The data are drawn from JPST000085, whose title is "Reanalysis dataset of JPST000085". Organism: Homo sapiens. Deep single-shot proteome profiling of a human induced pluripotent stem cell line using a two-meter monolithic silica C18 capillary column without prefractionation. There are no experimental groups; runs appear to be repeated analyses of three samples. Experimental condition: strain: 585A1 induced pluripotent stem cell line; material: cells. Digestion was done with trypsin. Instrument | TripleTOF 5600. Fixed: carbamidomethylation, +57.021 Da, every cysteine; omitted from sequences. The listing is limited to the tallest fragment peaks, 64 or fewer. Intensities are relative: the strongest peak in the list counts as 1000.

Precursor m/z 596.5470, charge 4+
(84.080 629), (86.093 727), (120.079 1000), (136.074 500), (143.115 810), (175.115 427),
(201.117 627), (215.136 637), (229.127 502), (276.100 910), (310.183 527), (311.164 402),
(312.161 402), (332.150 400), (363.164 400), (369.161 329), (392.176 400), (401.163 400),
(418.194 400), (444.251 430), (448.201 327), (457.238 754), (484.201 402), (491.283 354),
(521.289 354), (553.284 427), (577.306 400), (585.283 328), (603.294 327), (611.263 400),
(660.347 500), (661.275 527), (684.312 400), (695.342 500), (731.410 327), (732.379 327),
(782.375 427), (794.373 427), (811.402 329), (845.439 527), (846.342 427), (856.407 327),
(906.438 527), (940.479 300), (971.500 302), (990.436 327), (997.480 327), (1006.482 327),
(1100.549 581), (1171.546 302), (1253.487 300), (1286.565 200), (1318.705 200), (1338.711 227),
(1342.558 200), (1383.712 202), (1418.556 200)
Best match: AVATVGPISVAMDAGHSSFQFYK
Confidence: 0.90
Elemental formula: C108H163N27O32S
Error: -3.7 ppm
Bond coverage: 6 of 22
Protein: Cathepsin L2 (CTSV, O60911)
Residues: 239-261
Observed mass: 2382.159 Da
Residues whose order the peaks leave open: A1-S9, V10-M12, A14-H16, F19-Q20, F21-K23
Interpreted peaks: 120.079 [Imm-F], 143.115 [a2], 457.238 [y3], 84.080 [Imm-K-NH3], 906.438 [y7], 229.127 [y3++], 136.074 [Imm-Y], 794.373 [y14++], 732.379 [y5], 1171.546 [y10], 1286.565 [y11]